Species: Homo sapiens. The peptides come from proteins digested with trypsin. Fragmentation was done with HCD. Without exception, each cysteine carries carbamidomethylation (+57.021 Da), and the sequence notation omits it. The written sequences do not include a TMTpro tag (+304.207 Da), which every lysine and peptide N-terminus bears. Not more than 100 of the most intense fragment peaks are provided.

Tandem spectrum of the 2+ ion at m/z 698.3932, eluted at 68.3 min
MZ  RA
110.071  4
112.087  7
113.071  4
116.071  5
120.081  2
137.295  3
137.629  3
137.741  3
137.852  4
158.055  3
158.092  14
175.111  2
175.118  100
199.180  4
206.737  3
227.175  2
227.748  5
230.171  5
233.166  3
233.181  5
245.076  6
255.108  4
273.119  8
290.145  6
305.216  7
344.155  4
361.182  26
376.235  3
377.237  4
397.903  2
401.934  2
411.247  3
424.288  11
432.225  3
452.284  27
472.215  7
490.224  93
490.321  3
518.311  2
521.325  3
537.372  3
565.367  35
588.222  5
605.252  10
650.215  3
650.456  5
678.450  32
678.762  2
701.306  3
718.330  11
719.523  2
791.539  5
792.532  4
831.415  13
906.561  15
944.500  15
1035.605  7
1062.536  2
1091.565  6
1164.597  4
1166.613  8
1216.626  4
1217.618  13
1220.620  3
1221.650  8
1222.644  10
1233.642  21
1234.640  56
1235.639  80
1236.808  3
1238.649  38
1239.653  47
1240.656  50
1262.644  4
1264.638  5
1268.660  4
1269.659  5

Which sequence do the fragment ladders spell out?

The precursor appears at m/z 698.3932 with charge 2+; its neutral mass is 1394.772 Da.

Stepping through the y ions from the C-terminus, beginning from water plus a proton (19.018):
y1 175.118: +156.100 = R
y2 290.145: +115.027 = D
y3 361.182: +71.037 = A
y4 490.224: +129.042 = E
y5 605.252: +115.028 = D
y6 718.330: +113.078 = L/I
y7 831.415: +113.085 = L/I
y8 944.500: +113.085 = L/I
Delta (MH+ - last y): 451.28 = F with the terminal +304.21

Reading the b ions from the N-terminus, with a proton (1.007) as the start:
b1 452.284: +451.277 = F with the terminal +304.21
b2 565.367: +113.083 = L/I
b3 678.450: +113.083 = L/I
b4 791.539: +113.089 = L/I
b5 906.561: +115.022 = D
b6 1035.605: +129.044 = E
b8 1221.650: +186.045 = possibly A + D, or E + G (order not shown)
Going from the last b ion to the whole peptide (MH+ minus water): 156.12 = R

The peptide FLIIDEADR is the match, with a theoretical mass of 1394.773 Da. Telling L from I takes more than these masses.

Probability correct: 0.99
Fragment annotation: 112.087 Imm-R-17, 120.081 Imm-F, 158.092 y1-17, 175.118 y1, 199.180 int. LI-28, 227.175 int. LI, 245.076 int. DE, 273.119 y2-17, 290.145 y2, 305.216 whole tag, 344.155 y3-17, 361.182 y3, 424.288 a1, 452.284 b1, 472.215 y4-18, 490.224 y4, 537.372 a2, 565.367 b2, 588.222 y5-17, 605.252 y5, 650.456 a3, 678.450 b3, 701.306 y6-17, 718.330 y6, 791.539 b4, 831.415 y7, 906.561 b5, 944.500 y8, 1035.605 b6, 1221.650 b8, 1222.644 b8 13C